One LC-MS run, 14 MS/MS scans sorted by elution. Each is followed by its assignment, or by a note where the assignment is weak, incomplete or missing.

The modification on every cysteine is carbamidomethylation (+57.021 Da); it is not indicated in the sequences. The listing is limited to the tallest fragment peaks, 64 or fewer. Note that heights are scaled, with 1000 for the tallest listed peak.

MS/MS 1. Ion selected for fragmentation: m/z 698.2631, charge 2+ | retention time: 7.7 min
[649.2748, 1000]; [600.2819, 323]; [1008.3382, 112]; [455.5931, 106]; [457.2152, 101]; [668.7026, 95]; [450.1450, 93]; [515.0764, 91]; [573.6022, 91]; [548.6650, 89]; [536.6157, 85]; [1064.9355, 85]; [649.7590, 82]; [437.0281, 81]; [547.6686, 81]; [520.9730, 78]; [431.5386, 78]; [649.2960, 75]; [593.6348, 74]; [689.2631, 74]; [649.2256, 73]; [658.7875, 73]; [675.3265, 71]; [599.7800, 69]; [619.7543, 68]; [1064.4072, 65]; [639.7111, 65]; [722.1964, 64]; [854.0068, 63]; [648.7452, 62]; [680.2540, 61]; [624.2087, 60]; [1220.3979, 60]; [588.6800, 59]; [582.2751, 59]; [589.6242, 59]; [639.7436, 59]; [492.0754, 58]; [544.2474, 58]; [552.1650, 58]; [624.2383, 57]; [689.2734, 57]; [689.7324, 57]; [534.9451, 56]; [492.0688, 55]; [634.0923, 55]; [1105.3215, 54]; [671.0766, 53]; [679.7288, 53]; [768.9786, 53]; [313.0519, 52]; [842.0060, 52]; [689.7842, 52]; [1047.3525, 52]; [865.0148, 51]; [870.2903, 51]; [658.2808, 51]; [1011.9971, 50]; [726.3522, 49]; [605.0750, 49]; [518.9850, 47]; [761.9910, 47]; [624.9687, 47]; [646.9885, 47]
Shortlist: {"S(+79.97)RSGSS(+79.97)PEVDSK": "30%", "SRSGS(+79.97)S(+79.97)PEVDSK": "25%", "SRS(+79.97)GSS(+79.97)PEVDSK": "20%", "other": "25%"}
Same sequence; the site is what is uncertain.
Precursor neutral mass: 1394.512 Da
Explained peaks, taking the likeliest candidate:
- 450.1450: b4-H2O
- 457.2152: b5-H3PO4
- 624.2087: b6-H3PO4
- 649.2748: precursor-H3PO4++
- 689.2631: precursor-H2O++
- 722.1964: b6
- 1047.3525: b9
- 1064.4072: b10-H3PO4

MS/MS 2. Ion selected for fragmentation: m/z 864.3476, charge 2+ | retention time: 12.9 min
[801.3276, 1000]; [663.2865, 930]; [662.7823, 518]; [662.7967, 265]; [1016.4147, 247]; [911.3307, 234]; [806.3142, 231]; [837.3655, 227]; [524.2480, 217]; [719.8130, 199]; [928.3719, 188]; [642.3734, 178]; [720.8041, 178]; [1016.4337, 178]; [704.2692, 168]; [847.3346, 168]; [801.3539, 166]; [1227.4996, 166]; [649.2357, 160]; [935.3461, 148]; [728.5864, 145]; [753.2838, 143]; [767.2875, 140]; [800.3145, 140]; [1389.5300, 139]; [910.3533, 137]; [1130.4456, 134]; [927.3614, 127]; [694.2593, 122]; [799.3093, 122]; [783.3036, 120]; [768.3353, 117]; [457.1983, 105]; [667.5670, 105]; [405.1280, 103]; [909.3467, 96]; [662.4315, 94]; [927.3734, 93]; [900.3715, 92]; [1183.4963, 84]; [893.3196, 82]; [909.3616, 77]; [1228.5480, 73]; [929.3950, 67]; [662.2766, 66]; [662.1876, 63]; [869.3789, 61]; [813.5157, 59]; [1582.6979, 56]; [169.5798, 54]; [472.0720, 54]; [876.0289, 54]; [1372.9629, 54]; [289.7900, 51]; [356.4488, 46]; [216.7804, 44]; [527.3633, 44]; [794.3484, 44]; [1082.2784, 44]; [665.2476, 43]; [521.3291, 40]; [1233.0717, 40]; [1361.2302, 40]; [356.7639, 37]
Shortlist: {"ECNPPNSQPASY(+79.97)QR": "99%"}
Monoisotopic mass: 1726.6770 Da
Precursor mass error: +2.1 ppm
Protein match: Peptidyl-prolyl cis-trans isomerase G (PPIG, Q13427)
Residues: 309-322
Precursor neutral mass: 1726.681 Da
Explained peaks:
- 524.2480: int(PPNSQ)
- 662.7823: y11++
- 694.2593: b6-H2O
- 704.2692: y5
- 719.8130: y12++
- 783.3036: y6-H2O
- 799.3093: b7
- 801.3276: y6
- 909.3467: b8-H2O
- 910.3533: b8-NH3
- 927.3614: b8
- 929.3950: y7
- 1016.4147: y8
- 1130.4456: y9
- 1227.4996: y10

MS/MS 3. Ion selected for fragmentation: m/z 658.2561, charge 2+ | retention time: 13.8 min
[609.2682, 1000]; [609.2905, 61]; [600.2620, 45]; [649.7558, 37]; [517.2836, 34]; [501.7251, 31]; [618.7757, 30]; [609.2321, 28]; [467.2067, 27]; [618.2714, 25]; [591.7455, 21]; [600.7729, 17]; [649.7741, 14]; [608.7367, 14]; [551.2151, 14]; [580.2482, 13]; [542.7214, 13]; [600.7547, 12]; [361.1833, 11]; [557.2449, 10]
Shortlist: {"SQS(+79.97)WDDRGER": "75%", "S(+79.97)QSWDDRGER": "15%"}
Same sequence; the site is what is uncertain.
Protein match: GRB10-interacting GYF protein 1 (GIGYF1, O75420)
Residues: 155-164
Precursor neutral mass: 1314.498 Da
Explained peaks, taking the likeliest candidate:
- 361.1833: y3
- 467.2067: y7++
- 501.7251: y8-H3PO4++
- 517.2836: y4
- 609.2682: precursor-H3PO4++
- 649.7558: precursor-NH3++

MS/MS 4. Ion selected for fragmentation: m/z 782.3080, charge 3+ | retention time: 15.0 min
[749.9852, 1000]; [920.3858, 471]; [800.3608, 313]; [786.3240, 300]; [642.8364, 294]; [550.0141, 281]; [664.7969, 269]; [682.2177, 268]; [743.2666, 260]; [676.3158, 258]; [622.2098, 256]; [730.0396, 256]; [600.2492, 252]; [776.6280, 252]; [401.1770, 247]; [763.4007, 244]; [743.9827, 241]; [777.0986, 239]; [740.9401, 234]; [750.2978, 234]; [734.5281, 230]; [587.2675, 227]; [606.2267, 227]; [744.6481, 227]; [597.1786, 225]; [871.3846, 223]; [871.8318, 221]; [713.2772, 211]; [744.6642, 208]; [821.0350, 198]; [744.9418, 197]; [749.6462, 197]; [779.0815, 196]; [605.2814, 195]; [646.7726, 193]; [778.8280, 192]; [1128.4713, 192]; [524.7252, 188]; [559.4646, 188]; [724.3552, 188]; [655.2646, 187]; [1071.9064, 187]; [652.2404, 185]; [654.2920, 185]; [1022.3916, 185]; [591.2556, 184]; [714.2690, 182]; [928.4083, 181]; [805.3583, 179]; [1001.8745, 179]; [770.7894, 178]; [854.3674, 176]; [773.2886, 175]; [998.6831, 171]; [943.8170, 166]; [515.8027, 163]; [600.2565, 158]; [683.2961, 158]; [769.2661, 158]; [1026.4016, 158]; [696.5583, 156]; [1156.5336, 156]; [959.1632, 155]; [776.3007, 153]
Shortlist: {"EREAANEAGDS(+79.97)SQDEAEDDVK": "65%", "EREAANEAGDSS(+79.97)QDEAEDDVK": "20%"}
Same sequence; the site is what is uncertain.
Protein match: DNA-directed RNA polymerase III subunit RPC5 (POLR3E, Q9NVU0)
Residues: 151-171
Precursor neutral mass: 2343.902 Da
Explained peaks, taking the likeliest candidate:
- 524.7252: y9++
- 587.2675: y5-H2O
- 600.2492: b12-H3PO4++
- 605.2814: y5
- 654.2920: b6-NH3
- 676.3158: y6
- 713.2772: b13++
- 749.6462: precursor-H3PO4+++
- 770.7894: b14++
- 773.2886: y14++
- 776.3007: precursor-H2O+++
- 776.6280: precursor-NH3+++
- 786.3240: b15-H3PO4++
- 800.3608: b7
- 805.3583: y7
- 854.3674: b8-NH3
- 871.3846: b8
- 920.3858: y8
- 928.4083: b9
- 1026.4016: b10-NH3

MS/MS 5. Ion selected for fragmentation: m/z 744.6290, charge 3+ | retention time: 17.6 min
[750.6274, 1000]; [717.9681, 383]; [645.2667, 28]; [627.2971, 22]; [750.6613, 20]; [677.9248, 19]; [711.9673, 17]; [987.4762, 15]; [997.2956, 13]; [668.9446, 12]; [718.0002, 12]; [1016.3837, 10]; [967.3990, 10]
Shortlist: unknown
Precursor neutral mass: 2230.865 Da

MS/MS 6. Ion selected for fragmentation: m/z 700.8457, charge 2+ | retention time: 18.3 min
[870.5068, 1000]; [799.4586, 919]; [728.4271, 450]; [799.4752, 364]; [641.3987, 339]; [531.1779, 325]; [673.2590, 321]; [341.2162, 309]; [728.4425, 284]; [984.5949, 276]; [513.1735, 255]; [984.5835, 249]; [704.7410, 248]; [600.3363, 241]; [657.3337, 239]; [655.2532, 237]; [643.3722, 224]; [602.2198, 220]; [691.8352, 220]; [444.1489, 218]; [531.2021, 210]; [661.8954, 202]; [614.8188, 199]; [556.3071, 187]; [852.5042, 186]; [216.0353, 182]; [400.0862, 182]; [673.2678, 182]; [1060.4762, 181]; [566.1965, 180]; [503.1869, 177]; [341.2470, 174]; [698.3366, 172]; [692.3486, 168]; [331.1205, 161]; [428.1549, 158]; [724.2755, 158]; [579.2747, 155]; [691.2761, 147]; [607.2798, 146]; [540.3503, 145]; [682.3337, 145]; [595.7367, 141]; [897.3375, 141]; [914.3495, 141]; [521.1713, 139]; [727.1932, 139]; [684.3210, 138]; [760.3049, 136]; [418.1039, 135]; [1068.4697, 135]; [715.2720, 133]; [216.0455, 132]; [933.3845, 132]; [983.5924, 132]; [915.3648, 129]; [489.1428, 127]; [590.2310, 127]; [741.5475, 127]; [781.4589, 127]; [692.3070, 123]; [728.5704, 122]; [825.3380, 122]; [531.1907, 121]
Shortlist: {"SSY(+79.97)IAASTAKPPK": "99%"}
Monoisotopic mass: 1399.6748 Da
Precursor mass error: +1.4 ppm
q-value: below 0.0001
Protein match: tRNA (guanine(27)-N(2))-dimethyltransferase (TRMT1L, Q7Z2T5)
Residues: 214-226
Precursor neutral mass: 1399.677 Da
Explained peaks:
- 341.2162: y3
- 400.0862: b3-H2O
- 418.1039: b3
- 513.1735: b4-H2O
- 531.1907: b4
- 540.3503: y5
- 579.2747: b11++
- 602.2198: b5
- 641.3987: y6
- 655.2532: b6-H2O
- 657.3337: y12++
- 673.2590: b6
- 691.8352: precursor-H2O++
- 728.4271: y7
- 760.3049: b7
- 781.4589: y8-H2O
- 799.4752: y8
- 852.5042: y9-H2O
- 870.5068: y9
- 914.3495: b9-H2O
- 983.5924: y10
- 1060.4762: b10

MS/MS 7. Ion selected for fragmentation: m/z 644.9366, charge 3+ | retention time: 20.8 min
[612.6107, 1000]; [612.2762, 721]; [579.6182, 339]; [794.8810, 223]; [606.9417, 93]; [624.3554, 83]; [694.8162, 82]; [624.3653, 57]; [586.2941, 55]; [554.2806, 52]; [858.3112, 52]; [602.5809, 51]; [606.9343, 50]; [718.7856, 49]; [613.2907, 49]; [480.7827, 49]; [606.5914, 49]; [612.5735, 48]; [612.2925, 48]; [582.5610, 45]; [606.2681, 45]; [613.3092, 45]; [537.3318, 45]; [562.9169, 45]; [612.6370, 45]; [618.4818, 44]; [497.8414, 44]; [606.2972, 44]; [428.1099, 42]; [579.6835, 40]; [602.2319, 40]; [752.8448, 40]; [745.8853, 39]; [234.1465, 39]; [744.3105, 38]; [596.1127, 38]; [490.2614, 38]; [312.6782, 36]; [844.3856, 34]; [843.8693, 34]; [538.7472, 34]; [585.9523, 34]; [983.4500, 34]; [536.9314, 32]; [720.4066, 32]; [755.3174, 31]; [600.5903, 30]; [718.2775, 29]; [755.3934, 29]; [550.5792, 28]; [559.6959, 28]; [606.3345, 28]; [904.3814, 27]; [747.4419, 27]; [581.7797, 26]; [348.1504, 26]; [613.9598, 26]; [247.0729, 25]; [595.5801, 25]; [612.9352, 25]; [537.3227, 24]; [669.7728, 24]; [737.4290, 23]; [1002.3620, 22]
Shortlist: {"DMSLKDS(+79.97)GS(+79.97)DLSHRPK": "75%", "DMS(+79.97)LKDSGS(+79.97)DLSHRPK": "10%", "other": "15%"}
Same sequence; the site is what is uncertain.
Protein match: Histone acetyltransferase KAT7 (KAT7, O95251)
Residues: 156-171
Precursor neutral mass: 1931.788 Da
Explained peaks, taking the likeliest candidate:
- 247.0729: b2
- 312.6782: y5++
- 537.3227: y4
- 538.7472: y9++
- 606.3345: y5-H2O
- 606.5914: y15+++
- 612.2762: precursor-H3PO4+++
- 612.6107: precursor-H3PO4+++ isotope
- 624.3554: y5
- 694.8162: y12-H3PO4++
- 718.2775: b13-H3PO4++
- 718.7856: b13-H3PO4++ isotope
- 720.4066: y6-NH3
- 737.4290: y6
- 794.8810: y14-H3PO4++
- 843.8693: y14++

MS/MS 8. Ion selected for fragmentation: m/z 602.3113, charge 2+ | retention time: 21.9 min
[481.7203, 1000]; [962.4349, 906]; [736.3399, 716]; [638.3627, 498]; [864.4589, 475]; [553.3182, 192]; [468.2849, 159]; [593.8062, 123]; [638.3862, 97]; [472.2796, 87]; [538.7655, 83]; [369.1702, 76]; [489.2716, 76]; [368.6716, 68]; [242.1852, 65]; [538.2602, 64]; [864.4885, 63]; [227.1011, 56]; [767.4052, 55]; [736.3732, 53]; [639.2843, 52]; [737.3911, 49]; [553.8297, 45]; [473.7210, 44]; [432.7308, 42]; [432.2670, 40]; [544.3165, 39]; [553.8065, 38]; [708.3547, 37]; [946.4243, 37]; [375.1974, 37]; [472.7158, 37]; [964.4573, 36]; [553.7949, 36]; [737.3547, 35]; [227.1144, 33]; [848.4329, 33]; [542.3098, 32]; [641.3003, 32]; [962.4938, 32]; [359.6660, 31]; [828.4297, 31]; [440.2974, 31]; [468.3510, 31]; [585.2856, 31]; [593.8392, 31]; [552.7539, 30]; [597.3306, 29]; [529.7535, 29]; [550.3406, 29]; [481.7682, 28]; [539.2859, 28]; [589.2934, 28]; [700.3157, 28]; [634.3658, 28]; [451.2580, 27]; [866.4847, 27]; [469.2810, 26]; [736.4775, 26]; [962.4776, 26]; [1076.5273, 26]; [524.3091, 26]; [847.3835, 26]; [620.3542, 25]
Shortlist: {"KIPEPS(+79.97)PVTR": "95%"}
Monoisotopic mass: 1202.6060 Da
Precursor mass error: +1.7 ppm
Protein match: Kinesin-like protein KIF21A (KIF21A, Q7Z4S6)
Residues: 1234-1243
Precursor neutral mass: 1202.608 Da
Explained peaks:
- 227.1011: int(PE)
- 242.1852: b2
- 359.6660: y6-H2O++
- 368.6716: y6++
- 432.7308: y8-H3PO4++
- 451.2580: b4-NH3
- 468.2849: b4
- 472.2796: y4
- 472.7158: y8-H2O++
- 481.7203: y8++
- 489.2716: y9-H3PO4++
- 529.7535: y9-NH3++
- 538.2602: y9++
- 538.7655: y9++ isotope
- 553.3182: precursor-H3PO4++
- 638.3627: y6-H3PO4
- 639.2843: y5
- 736.3399: y6
- 767.4052: y7-H3PO4
- 864.4589: y8-H3PO4
- 962.4349: y8

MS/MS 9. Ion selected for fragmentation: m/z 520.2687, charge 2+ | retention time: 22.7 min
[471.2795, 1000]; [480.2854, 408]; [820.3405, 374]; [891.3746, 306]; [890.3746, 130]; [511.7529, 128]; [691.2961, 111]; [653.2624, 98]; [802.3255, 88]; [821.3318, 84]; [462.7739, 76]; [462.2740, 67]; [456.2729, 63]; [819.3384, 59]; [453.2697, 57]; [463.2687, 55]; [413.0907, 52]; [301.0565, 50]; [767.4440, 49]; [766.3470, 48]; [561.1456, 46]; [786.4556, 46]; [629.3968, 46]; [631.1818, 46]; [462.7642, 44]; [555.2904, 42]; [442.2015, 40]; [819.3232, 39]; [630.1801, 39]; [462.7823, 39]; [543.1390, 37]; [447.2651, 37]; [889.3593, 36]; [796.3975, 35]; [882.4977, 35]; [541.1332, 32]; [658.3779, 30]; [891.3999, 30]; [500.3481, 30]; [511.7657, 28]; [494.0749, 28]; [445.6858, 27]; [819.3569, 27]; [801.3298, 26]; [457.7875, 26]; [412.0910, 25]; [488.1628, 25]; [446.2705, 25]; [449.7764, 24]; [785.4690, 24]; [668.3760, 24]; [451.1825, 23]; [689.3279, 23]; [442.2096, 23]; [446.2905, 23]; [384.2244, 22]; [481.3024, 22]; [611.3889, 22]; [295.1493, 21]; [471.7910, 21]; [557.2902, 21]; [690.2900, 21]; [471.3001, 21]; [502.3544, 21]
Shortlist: {"RSS(+79.97)ELLVR": "90%", "RS(+79.97)SELLVR": "10%"}
Same sequence; the site is what is uncertain.
Monoisotopic mass: 1038.5223 Da
Precursor mass error: +0.5 ppm
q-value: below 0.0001
Protein match: Kinesin light chain 4 (KLC4, Q9NSK0)
Residues: 564-571
Precursor neutral mass: 1038.523 Da
Explained peaks, taking the likeliest candidate:
- 384.2244: b7-H3PO4++
- 442.2015: b4-H3PO4
- 442.2096: y7++
- 471.2795: precursor-H3PO4++
- 500.3481: y4
- 511.7529: precursor-NH3++
- 555.2904: b5-H3PO4
- 611.3889: y5-H2O
- 629.3968: y5
- 653.2624: b5
- 668.3760: b6-H3PO4
- 766.3470: b6
- 767.4440: b7-H3PO4
- 796.3975: y6

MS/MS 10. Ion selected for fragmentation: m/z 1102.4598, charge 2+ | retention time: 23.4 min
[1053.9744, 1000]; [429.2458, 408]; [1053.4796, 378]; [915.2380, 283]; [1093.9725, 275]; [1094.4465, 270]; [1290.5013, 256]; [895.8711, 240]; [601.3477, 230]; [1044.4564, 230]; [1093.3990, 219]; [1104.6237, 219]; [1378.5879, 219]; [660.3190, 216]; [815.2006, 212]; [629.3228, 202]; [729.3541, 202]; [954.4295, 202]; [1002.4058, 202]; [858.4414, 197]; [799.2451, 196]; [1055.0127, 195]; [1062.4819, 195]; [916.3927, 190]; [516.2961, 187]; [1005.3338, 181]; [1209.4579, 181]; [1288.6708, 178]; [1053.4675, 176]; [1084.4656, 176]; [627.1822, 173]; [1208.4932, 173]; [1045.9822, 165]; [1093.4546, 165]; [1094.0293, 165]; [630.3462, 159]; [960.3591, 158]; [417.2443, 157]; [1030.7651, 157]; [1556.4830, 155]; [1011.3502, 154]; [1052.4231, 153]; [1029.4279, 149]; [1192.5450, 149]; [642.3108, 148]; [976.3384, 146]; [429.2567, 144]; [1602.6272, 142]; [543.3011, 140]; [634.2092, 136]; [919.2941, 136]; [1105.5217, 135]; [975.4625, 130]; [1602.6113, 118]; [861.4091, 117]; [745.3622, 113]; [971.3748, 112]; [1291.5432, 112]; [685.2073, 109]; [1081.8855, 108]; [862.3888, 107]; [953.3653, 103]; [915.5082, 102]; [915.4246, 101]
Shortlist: {"LSSEVSGS(+79.97)GSGNFGEEGNPQGK": "30%", "LSSEVSGSGS(+79.97)GNFGEEGNPQGK": "30%", "LSSEVS(+79.97)GSGSGNFGEEGNPQGK": "25%", "LSS(+79.97)EVSGSGSGNFGEEGNPQGK": "5%"}
Same sequence; the site is what is uncertain.
Protein match: Insulin receptor substrate 4 (IRS4, O14654)
Residues: 456-477
Precursor neutral mass: 2202.905 Da
Explained peaks, taking the likeliest candidate:
- 429.2458: y4
- 642.3108: b7-H2O
- 660.3190: b7
- 729.3541: y7
- 915.4246: y9
- 953.3653: b10-H2O
- 971.3748: b10
- 1002.4058: y20++
- 1044.4564: b12-H3PO4
- 1053.4675: precursor-H3PO4++
- 1062.4819: y10
- 1093.4546: precursor-H2O++

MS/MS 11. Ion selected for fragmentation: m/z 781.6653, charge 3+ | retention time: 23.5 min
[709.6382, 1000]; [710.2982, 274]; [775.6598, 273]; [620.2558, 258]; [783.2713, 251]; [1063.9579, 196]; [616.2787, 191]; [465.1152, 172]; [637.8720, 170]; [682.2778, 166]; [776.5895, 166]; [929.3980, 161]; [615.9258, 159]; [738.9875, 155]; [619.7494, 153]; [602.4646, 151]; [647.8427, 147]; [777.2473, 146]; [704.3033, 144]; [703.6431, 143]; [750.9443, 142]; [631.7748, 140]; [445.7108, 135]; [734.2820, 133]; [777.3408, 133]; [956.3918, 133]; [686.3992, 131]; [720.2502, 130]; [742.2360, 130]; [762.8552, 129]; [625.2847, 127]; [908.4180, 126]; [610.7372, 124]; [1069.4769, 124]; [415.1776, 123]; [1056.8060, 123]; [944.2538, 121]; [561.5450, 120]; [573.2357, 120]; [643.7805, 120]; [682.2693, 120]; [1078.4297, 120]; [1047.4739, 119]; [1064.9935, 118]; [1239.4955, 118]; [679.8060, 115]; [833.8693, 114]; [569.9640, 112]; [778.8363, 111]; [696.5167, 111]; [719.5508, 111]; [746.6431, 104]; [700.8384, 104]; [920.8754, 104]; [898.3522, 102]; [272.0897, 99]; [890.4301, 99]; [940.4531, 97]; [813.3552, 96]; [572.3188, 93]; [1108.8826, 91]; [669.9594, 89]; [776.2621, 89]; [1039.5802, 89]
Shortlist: {"ESPTASKPCFPENESS(+79.97)PSSPK": "55%", "ESPTASKPCFPENESSPSS(+79.97)PK": "25%", "ESPTASKPCFPENESSPS(+79.97)SPK": "10%"}
Same sequence; the site is what is uncertain.
Protein match: Rho GTPase-activating protein 12 (ARHGAP12, Q8IWW6)
Residues: 433-453
Precursor neutral mass: 2341.974 Da
Explained peaks, taking the likeliest candidate:
- 415.1776: b4
- 610.7372: y11-H2O++
- 619.7494: y11++
- 682.2778: y6
- 709.6382: y19+++
- 775.6598: precursor-H2O+++
- 778.8363: b14-H2O++
- 898.3522: y8
- 920.8754: y16-NH3++
- 929.3980: y16++
- 956.3918: y17-NH3++
- 1063.9579: y19++

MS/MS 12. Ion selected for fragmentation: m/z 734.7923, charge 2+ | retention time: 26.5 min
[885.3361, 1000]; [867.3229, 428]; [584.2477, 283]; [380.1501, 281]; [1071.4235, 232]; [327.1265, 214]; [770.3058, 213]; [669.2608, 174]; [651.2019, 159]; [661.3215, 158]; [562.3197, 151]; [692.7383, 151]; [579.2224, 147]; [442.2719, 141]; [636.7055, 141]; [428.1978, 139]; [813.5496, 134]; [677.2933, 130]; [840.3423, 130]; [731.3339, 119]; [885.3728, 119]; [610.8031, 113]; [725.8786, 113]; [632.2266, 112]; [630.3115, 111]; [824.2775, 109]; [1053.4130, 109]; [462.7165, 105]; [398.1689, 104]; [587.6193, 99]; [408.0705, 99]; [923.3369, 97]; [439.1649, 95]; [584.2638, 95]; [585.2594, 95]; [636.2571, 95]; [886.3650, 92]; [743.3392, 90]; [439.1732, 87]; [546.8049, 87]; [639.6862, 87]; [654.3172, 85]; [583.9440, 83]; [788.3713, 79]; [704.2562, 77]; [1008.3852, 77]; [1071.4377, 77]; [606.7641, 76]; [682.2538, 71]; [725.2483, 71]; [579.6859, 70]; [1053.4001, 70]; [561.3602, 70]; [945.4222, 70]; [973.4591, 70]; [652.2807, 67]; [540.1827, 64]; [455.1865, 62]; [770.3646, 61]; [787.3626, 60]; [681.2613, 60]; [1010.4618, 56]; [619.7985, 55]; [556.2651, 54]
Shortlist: {"(-17.03)-QNTAWDTETS(+79.97)PR": "95%"}
Monoisotopic mass: 1467.5668 Da
Precursor mass error: +2.2 ppm
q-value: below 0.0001
Protein match: Trinucleotide repeat-containing gene 6A protein (TNRC6A, Q8NDV7)
Residues: 730-741
Precursor neutral mass: 1467.570 Da
Explained peaks:
- 327.1265: b3
- 380.1501: b4-H2O
- 398.1689: b4
- 439.1732: y3
- 584.2477: b5
- 669.2608: y5
- 681.2613: b6-H2O
- 682.2538: b6-NH3
- 770.3058: y6
- 787.3626: y7-H3PO4
- 867.3229: y7-H2O
- 885.3361: y7
- 1053.4001: y8-H2O
- 1071.4235: y8

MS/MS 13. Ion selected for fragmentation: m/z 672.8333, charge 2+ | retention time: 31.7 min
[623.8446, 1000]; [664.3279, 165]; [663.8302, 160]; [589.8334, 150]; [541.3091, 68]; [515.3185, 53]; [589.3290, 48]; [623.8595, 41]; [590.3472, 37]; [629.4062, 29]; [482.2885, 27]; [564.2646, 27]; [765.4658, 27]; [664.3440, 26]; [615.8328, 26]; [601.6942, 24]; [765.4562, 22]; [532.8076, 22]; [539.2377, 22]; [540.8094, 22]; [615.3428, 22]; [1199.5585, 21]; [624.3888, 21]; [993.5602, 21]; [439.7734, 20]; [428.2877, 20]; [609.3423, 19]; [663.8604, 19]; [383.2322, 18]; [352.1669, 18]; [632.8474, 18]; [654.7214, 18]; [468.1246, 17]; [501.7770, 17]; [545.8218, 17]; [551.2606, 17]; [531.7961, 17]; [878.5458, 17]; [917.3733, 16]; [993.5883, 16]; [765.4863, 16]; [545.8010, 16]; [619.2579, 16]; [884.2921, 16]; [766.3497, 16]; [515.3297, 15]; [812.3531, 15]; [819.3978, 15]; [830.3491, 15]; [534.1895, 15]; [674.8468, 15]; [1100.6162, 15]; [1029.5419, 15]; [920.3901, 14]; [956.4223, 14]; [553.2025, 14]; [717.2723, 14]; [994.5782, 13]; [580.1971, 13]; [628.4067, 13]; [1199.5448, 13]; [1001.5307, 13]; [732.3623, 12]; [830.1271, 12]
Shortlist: {"S(+79.97)PSDLHISPLAK": "99%"}
Monoisotopic mass: 1343.6486 Da
Precursor mass error: +2.5 ppm
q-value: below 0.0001
Protein match: Protein Wiz (WIZ, O95785)
Residues: 1127-1138
Precursor neutral mass: 1343.652 Da
Explained peaks:
- 383.2322: y7++
- 428.2877: y4
- 439.7734: y8++
- 515.3185: y5
- 531.7961: y10-H2O++
- 540.8094: y10++
- 564.2646: b10++
- 580.1971: b5
- 589.3290: y11++
- 623.8446: precursor-H3PO4++
- 628.4067: y6
- 663.8302: precursor-H2O++
- 664.3279: precursor-NH3++
- 717.2723: b6
- 732.3623: b7-H3PO4
- 765.4658: y7
- 819.3978: b8-H3PO4
- 830.3491: b7
- 878.5458: y8
- 917.3733: b8
- 993.5602: y9
- 1029.5419: b10-H3PO4

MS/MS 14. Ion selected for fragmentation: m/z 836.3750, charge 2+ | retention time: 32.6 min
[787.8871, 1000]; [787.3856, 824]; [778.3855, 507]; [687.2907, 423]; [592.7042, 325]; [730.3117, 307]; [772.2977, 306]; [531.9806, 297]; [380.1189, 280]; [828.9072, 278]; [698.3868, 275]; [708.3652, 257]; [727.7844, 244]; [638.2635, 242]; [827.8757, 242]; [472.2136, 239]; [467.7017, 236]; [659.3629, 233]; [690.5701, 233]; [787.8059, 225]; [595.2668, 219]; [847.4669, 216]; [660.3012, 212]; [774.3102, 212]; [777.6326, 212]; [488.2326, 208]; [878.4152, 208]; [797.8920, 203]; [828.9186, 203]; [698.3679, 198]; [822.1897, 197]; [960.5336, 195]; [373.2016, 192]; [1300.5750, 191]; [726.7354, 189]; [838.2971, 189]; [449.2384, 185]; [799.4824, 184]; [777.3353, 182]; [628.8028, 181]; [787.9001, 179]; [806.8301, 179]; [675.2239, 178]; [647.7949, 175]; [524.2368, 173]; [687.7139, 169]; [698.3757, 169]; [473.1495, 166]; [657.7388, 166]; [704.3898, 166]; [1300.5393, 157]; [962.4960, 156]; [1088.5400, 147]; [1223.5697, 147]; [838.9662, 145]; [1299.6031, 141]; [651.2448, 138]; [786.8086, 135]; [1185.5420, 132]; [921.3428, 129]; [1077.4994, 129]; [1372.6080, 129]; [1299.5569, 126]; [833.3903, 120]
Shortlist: {"WLKS(+79.97)PTT(+79.97)PIDPEK": "60%", "WLKS(+79.97)PT(+79.97)TPIDPEK": "25%"}
Same sequence; the site is what is uncertain.
Protein match: Calmodulin-regulated spectrin-associated protein 2 (CAMSAP2, Q08AD1)
Residues: 859-871
Precursor neutral mass: 1670.735 Da
Explained peaks, taking the likeliest candidate:
- 373.2016: y3
- 488.2326: y4
- 595.2668: b4
- 698.3757: y6
- 787.3856: precursor-H3PO4++
- 787.8871: precursor-H3PO4++ isotope
- 827.8757: precursor-NH3++
- 1077.4994: y9
- 1299.5569: b10
- 1372.6080: y11

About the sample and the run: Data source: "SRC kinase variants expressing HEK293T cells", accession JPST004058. The sample was prepared from Homo sapiens. HEK293T cells expressing GFP-fused SRC kinase domain variants were compared with GFP-only control cells. Phosphopeptides were enriched and analysed by phosphoproteomics to study the effects of the variants. Experimental condition: strain: HEK293T; material: cell lysate; extract: TiO2 phosphopeptide enrichment. Proteins were proteolysed with trypsin.